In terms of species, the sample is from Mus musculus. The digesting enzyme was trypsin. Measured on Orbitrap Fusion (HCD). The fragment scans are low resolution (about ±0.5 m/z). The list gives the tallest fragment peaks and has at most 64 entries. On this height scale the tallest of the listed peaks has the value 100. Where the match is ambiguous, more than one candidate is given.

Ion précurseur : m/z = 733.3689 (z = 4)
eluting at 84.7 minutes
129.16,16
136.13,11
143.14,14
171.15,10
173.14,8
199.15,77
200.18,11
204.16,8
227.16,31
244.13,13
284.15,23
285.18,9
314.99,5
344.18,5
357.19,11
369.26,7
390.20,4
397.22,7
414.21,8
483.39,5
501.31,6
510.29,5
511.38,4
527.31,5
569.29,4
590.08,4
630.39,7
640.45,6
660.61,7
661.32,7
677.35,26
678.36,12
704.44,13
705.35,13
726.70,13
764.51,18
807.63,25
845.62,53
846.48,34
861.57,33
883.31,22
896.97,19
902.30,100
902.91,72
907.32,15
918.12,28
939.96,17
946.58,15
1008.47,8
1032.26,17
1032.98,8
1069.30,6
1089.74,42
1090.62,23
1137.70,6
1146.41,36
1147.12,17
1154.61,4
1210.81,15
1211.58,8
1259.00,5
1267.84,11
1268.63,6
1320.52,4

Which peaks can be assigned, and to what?
y2 +GK 204.16
y3 +W 390.20
y6 +PSC 677.35
y9 +DSE 1008.47
y12 +PSK 1320.52
y13^2+ +S 704.44
y16^2+ +GKE 861.57
y17^2+ +L 918.12
y19^2+ +DL 1032.26
y20^2+ +D 1089.74
y20^3+ 726.70
y21^2+ +L 1146.41
y21^3+ 764.51
y23^2+ +NE 1267.84
y24^3+ +L 883.31
y25^3+ +G 902.30
y26^3+ +L 939.96
b2 +LL 227.16
b3 +G 284.15
b4 +L 397.22
b6 +NE 640.45
y1-H2O 129.16
a2 199.15
a4 369.26
y22^3+ or b23-H2O^3+ 807.63
y23^3+ or b16-H2O^2+ 845.62
y22^2+ or b23-H2O^2+ 1210.81
y6 isotope 678.36

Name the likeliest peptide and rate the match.
1) LLGLNELDDLLGKESPSKDSEPSCWGK (0.99)

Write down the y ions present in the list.
y2, y3, y6, y9, y12, y13, y16, y17, y19, y20, y21, y23, y24, y25 and y26.

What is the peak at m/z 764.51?
Assignment for m/z 764.51: y21^3+, i.e. the last 21 residues (LDDLLGKESPSKDSEPSCWGK), charge 3+.